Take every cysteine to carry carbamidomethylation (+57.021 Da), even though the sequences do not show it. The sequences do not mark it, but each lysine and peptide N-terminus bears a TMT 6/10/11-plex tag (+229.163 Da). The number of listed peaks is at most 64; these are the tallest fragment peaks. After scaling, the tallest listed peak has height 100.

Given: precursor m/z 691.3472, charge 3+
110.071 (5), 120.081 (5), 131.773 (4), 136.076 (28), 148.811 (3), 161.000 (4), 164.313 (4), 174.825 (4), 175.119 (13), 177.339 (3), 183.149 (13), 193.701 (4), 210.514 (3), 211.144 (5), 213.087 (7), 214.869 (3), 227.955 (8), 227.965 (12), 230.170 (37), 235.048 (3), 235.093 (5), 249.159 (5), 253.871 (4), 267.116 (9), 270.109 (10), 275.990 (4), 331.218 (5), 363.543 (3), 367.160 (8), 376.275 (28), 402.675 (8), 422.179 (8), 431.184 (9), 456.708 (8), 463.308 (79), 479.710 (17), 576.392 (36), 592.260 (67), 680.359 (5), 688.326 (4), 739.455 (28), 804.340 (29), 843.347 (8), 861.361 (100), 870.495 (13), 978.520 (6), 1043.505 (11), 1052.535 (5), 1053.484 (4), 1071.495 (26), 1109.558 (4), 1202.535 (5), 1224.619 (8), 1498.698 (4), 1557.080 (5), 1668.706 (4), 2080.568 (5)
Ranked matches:
1. SCDPDGPLMMYISK, 0.99
Modifications: only the fixed ones | Elemental formula: C84[13C]8H148N18[15N]2O27S3 | Theoretical neutral mass: 2071.0194 Da | Explained intensity: 72% | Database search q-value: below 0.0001 | Species: Drosophila melanogaster | Precursor neutral mass: 2071.020 Da | Residues the ladder does not order: S1-D3, P4-D5, P7-L8
Assignments: 861.361 = b6, 463.308 = y2, 592.260 = b3, 230.170 = whole tag, 576.392 = y3, 804.340 = b5, 376.275 = y1, 739.455 = y4, 136.076 = Y immonium, 1071.495 = b8, 183.149 = PL-28 internal, 870.495 = y5, 1043.505 = a8, 270.109 = PDG internal, 367.160 = PDGP internal, 843.347 = b6-18, 213.087 = DP internal, 1202.535 = b9, 211.144 = PL internal, 1053.484 = b8-18

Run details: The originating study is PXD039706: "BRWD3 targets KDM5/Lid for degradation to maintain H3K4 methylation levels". Organism of origin: Drosophila melanogaster. Conditions of this sample: material: embryos; time: 18-24 h after egg laying; extract: anti-HA immunoprecipitation; mixed conditions: BRWD3-HA IP and Oregon-R control IP, 3 replicates each. The sample was digested using trypsin. Data were collected with HCD fragmentation on Orbitrap Fusion.